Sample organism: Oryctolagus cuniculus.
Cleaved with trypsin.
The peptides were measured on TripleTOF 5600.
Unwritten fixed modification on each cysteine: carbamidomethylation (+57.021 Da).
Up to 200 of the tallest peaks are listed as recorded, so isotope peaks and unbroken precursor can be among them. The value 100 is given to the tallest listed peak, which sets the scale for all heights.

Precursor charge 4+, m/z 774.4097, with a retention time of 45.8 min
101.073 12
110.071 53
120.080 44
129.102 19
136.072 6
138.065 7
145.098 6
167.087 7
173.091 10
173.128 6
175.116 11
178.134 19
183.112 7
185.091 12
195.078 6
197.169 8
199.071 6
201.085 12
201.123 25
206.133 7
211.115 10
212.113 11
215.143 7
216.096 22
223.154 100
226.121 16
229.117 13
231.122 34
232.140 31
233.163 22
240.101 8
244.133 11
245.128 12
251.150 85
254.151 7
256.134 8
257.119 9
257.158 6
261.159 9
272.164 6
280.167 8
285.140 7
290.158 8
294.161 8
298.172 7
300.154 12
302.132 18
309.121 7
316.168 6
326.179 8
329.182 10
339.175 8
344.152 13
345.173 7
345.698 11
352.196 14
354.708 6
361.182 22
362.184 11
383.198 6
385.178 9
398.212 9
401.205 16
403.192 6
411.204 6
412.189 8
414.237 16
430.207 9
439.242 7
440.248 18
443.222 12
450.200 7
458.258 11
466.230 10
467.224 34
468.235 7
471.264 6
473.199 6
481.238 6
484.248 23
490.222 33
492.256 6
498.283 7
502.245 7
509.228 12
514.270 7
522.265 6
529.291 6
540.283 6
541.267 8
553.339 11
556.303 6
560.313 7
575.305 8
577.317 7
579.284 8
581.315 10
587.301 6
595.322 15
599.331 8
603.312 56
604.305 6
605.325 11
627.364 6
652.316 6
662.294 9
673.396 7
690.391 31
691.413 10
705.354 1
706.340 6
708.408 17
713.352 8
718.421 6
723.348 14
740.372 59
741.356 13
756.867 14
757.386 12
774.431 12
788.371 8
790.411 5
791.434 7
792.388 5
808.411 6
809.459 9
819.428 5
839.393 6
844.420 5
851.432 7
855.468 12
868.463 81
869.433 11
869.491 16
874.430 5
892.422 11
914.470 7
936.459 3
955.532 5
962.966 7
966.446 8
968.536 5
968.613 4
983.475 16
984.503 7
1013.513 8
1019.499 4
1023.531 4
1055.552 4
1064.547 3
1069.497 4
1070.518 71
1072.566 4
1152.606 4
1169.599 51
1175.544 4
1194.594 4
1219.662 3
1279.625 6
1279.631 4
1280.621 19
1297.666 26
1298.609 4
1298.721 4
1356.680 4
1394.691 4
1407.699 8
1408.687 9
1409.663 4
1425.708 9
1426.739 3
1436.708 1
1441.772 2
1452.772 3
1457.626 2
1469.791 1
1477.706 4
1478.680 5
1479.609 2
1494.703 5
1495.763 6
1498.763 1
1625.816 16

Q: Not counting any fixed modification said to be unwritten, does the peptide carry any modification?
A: No, there is none to report.

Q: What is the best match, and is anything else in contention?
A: HITDKIFLTTAEVISQQVSDKHLEEGR (0.99)

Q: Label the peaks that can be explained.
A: imm H at 110.071, imm F at 120.080, int(TA-CO) at 145.098, int(TA) at 173.091, int(IS-CO) at 173.128, y(1)+ at 175.116, int(IS-H2O) at 183.112, int(AE) at 201.085, int(IS) at 201.123, int(SQ) at 216.096, a(2)+ at 223.154, int(EV) at 229.117, y(2)+ at 232.140, int(IF-CO) at 233.163, b(2)+ at 251.150, int(IF) at 261.159, y(7)+++ at 290.158, int(AEV) at 300.154, int(TAE) at 302.132, int(ISQ) at 329.182, y(3)-NH3+ at 344.152, int(TDK) at 345.173, b(6)-H2O++ at 345.698, b(3)+ at 352.196, b(6)++ at 354.708, y(3)+ at 361.182, y(3)+ isotope at 362.184, int(TAEV) at 401.205, int(SQQV) at 443.222, int(ITDK) at 458.258, b(4)+ at 467.224, y(4)-NH3+ at 473.199, y(4)+ at 490.222, y(8)++ at 492.256, b(5)-H2O+ at 577.317, b(5)+ at 595.322, y(5)+ at 603.312, b(6)-H2O+ at 690.391, b(6)+ at 708.408, y(12)++ at 713.352, y(6)-NH3+ at 723.348, y(6)+ at 740.372, y(13)++ at 756.867, y(7)-NH3+ at 851.432, b(7)+ at 855.468, y(7)+ at 868.463, y(8)-NH3+ at 966.446, b(8)+ at 968.536, y(8)+ at 983.475, y(18)++ at 1013.513, y(9)+ at 1070.518, y(10)+ at 1169.599, y(11)-H2O+ at 1279.631, y(11)-NH3+ at 1280.621, y(11)+ at 1297.666, y(12)-H2O+ at 1407.699, y(12)-NH3+ at 1408.687, y(12)+ at 1425.708, b(13)-NH3+ at 1452.772, b(13)+ at 1469.791, y(13)-H2O+ at 1494.703, y(14)+ at 1625.816

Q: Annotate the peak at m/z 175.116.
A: Peak m/z 175.116 -> y(1)+: the last residue (R), charge 1+.